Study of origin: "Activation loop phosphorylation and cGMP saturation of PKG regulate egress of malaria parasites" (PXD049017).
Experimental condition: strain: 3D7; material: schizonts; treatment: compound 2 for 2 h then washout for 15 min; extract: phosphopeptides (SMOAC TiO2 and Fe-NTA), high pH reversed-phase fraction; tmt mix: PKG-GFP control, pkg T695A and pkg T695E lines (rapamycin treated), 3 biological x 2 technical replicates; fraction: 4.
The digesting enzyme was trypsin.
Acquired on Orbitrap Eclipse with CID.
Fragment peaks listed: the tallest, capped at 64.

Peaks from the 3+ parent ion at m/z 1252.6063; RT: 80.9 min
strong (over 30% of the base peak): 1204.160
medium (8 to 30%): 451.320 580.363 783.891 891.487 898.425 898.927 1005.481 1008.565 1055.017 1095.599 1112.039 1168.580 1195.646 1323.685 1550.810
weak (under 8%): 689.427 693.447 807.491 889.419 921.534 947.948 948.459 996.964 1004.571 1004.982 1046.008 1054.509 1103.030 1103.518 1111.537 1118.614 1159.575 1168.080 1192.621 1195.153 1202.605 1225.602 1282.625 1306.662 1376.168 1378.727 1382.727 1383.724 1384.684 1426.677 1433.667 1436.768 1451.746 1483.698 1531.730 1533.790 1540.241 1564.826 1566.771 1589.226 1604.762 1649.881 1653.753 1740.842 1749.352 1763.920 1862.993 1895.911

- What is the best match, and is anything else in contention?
  1) (tmtpro)-REVSDLNTYS(ph)DNDVNVNINNSSNNIEK(tmtpro) (probable, 95%)
2) (tmtpro)-REVSDLNT(ph)YSDNDVNVNINNSSNNIEK(tmtpro) (outside chance, 5%)

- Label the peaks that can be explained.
  451.32 y1, 580.36 y2, 689.43 b3, 693.45 y3, 783.89 b11-H3PO4²⁺, 807.49 y4, 891.49 b5, 898.43 b13-H3PO4²⁺, 898.93 b13-H3PO4²⁺ iso1, 921.53 y5, 1004.57 b6, 1004.98 b15-H3PO4²⁺, 1005.48 b15-H3PO4²⁺ iso1, 1008.57 y6, 1054.51 b16-H3PO4²⁺, 1055.02 b16-H3PO4²⁺ iso1, 1095.60 y7, 1111.54 b17-H3PO4²⁺, 1112.04 b17-H3PO4²⁺ iso1, 1118.61 b7, 1168.08 b18-H3PO4²⁺, 1168.58 b18-H3PO4²⁺ iso1, 1192.62 y8-NH3, 1306.66 y9-NH3, 1323.69 y9, 1382.73 b9, 1383.72 b9 iso1, 1436.77 y10, 1451.75 b10-H3PO4, 1533.79 y11-NH3, 1550.81 y11, 1566.77 b11-H3PO4, 1649.88 y12, 1763.92 y13, 1862.99 y14